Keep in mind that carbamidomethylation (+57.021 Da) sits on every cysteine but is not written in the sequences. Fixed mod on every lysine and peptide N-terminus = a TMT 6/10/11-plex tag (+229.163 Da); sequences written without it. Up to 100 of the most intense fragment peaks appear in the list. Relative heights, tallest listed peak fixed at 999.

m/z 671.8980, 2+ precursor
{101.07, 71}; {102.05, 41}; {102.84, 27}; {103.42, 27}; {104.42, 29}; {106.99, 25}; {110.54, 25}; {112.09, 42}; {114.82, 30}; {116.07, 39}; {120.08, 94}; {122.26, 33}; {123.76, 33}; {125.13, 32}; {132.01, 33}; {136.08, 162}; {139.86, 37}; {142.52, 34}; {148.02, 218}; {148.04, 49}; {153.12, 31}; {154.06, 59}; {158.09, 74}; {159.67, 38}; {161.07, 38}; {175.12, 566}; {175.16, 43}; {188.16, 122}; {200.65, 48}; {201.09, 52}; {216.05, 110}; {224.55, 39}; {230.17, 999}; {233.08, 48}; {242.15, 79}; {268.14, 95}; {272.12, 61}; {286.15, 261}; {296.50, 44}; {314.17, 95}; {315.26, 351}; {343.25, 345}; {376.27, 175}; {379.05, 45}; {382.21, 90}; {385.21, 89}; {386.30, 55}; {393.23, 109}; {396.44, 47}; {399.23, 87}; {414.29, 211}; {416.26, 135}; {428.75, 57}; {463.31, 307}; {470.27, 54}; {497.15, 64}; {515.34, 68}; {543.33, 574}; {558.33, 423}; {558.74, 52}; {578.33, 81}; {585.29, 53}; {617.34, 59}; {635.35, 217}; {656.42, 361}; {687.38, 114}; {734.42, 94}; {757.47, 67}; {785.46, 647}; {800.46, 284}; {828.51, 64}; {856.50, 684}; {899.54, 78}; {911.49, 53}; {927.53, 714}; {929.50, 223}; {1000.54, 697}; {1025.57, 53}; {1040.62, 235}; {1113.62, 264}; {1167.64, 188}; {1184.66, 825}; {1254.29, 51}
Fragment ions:
| m/z | ion |
|---|---|
| 175.12 | y1 |
| 416.26 | y3 |
| 558.33 | y5 |
| 687.38 | y6 |
| 800.46 | y7 |
| 929.50 | y8 |
| 1000.54 | y9 |
| 343.25 | b1 |
| 414.29 | b2 |
| 543.33 | b3 |
| 656.42 | b4 |
| 785.46 | b5 |
| 856.50 | b6 |
| 927.53 | b7 |
| 1040.62 | b8 |
| 158.09 | y1-NH3 |
| 286.15 | y2-NH3 |
| 399.23 | y3-NH3 |
| 470.27 | y4-NH3 |
| 911.49 | y8-H2O |
| 315.26 | a1 |
| 386.30 | a2 |
| 515.34 | a3 |
| 757.47 | a5 |
| 828.51 | a6 |
| 899.54 | a7 |
| 201.09 | int. AE |
| 242.15 | int. LQ |
| 272.12 | int. EAA |
| 314.17 | int. AEL |
| 385.21 | int. LEAA |
| 101.07 | immonium Q |
| 102.05 | immonium E |
| 112.09 | immonium R-NH3 |
| 230.17 | intact tag |
Match: LAELEAALQR (99%)
Mods: only the fixed ones; Elemental formula: C56[13C]4H104N15[15N]O18; Monoisotopic mass: 1341.7819 Da; Error: -0.3 ppm; Intensity explained: 67%; Cleavages seen: 9 of 9; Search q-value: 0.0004; Protein match: Keratin, type II cytoskeletal 8 (Krt8, P11679); Species: Mus musculus; Measured neutral mass: 1341.781 Da; Order not fixed by the main ion series: none

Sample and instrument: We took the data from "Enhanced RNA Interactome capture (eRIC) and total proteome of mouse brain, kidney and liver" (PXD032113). Sample source (organism): Mus musculus. Recorded for this sample: strain: C57BL/6J; genotype: wild type. Proteins were cut into peptides with trypsin. The spectra were recorded on Orbitrap Fusion Lumos.